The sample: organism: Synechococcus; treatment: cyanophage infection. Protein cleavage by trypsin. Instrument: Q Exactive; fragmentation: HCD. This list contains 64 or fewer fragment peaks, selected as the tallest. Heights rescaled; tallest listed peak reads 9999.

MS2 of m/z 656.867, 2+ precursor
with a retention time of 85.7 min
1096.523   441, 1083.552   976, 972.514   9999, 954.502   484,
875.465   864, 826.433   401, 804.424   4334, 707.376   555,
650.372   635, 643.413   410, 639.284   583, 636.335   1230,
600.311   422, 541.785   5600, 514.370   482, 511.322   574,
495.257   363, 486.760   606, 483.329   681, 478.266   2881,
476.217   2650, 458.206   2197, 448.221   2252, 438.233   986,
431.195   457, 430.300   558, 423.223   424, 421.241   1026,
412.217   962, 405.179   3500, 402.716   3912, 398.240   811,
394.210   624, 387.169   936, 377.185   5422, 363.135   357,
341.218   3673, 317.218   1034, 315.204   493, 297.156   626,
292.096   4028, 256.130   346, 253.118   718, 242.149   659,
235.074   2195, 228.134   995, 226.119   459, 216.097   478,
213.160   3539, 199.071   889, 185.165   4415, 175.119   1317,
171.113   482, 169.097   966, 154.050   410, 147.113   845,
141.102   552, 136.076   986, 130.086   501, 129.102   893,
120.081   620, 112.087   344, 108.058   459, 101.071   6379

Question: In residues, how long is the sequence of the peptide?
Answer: Peptide length = 13 residues.

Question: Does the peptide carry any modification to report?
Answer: No, nothing to report.

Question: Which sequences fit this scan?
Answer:
1. LVQPAPAGTPAYK, probability 99%

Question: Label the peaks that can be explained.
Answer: 147.113 y1; 478.266 y4; 636.335 y6; 707.376 y7; 804.424 y8; 402.716 y8²⁺; 875.465 y9; 438.233 y9²⁺; 972.514 y10; 486.760 y10²⁺; 213.160 b2; 341.218 b3; 129.102 y1-H2O; 130.086 y1-NH3; 954.502 y10-H2O; 1083.552 y11-NH3; 541.785 y11-H2O²⁺; 421.241 b4-NH3; 185.165 a2; 141.102 internal PA-CO; 169.097 internal PA; 226.119 internal QP; 228.134 internal VQ; 256.130 internal GTP; 297.156 internal QPA; 394.210 internal QPAP; 495.257 internal PAPAGT; 101.071 imm(Q); 136.076 imm(Y)